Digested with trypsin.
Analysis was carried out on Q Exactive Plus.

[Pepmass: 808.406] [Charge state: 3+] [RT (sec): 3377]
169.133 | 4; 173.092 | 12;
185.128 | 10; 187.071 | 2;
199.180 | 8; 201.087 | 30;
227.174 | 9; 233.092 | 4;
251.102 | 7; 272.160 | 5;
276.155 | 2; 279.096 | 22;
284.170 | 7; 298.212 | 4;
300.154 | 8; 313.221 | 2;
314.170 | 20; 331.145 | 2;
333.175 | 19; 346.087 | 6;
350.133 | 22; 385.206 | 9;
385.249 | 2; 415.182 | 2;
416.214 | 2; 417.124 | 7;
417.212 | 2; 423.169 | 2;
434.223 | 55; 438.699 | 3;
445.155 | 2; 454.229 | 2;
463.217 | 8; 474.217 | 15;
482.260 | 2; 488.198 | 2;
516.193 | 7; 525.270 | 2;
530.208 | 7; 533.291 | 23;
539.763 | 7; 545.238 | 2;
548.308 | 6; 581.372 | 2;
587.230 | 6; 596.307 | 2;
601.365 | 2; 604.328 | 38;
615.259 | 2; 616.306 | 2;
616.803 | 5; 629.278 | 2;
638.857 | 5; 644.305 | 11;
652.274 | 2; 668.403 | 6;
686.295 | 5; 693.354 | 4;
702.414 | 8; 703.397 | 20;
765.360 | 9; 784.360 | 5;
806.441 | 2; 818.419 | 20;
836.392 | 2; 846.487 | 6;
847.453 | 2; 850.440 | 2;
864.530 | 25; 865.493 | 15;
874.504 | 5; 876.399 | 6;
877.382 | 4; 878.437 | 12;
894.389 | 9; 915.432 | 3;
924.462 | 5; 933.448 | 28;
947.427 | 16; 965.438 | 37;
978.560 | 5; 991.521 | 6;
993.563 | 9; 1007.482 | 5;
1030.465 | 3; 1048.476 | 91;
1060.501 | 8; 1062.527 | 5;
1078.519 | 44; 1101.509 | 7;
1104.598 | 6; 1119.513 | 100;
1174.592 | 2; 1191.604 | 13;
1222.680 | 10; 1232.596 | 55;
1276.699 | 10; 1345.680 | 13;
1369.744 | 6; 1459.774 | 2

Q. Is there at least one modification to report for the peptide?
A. Yes. To be listed: carbamidomethylation on C5.

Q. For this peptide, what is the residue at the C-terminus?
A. Lysine, i.e. K.

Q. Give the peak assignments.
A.
* 276.155 = y2
* 333.175 = y3
* 434.223 = y4
* 533.291 = y5
* 604.328 = y6
* 703.397 = y7
* 818.419 = y8
* 933.448 = y9
* 1048.476 = y10
* 1119.513 = y11
* 1232.596 = y12
* 616.803 = y12++
* 1345.680 = y13
* 201.087 = b2
* 314.170 = b3
* 385.206 = b4
* 545.238 = b5
* 644.305 = b6
* 965.438 = b9
* 1078.519 = b10
* 1191.604 = b11
* 416.214 = y4-H2O
* 915.432 = y9-H2O
* 1030.465 = y10-H2O
* 1101.509 = y11-H2O
* 947.427 = b9-H2O
* 1060.501 = b10-H2O
* 173.092 = a2
* 616.306 = a6
* 185.128 = internal LA
* 187.071 = internal AD
* 199.180 = internal LI-CO
* 227.174 = internal LI
* 233.092 = internal YS-H2O
* 251.102 = internal YS
* 272.160 = internal SAL
* 298.212 = internal ALI
* 300.154 = internal LAD
* 331.145 = internal AC[Carbamidomethyl]V
* 346.087 = internal DDD
* 415.182 = internal LADD
* 417.124 = internal ADDD
* 423.169 = internal C[Carbamidomethyl]VY
* 445.155 = internal DDDV

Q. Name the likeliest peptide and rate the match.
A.
1) AELAC[Carbamidomethyl]VYSALILADDDVAVTGEK (99%)

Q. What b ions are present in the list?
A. b2, b3, b4, b5, b6, b9, b10 and b11.

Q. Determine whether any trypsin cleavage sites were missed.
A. Zero missed sites.

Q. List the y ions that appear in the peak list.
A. y2, y3, y4, y5, y6, y7, y8, y9, y10, y11, y12 and y13.

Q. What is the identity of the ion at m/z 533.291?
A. The peak at m/z 533.291 is y5: the last 5 residues (VTGEK), charge 1+.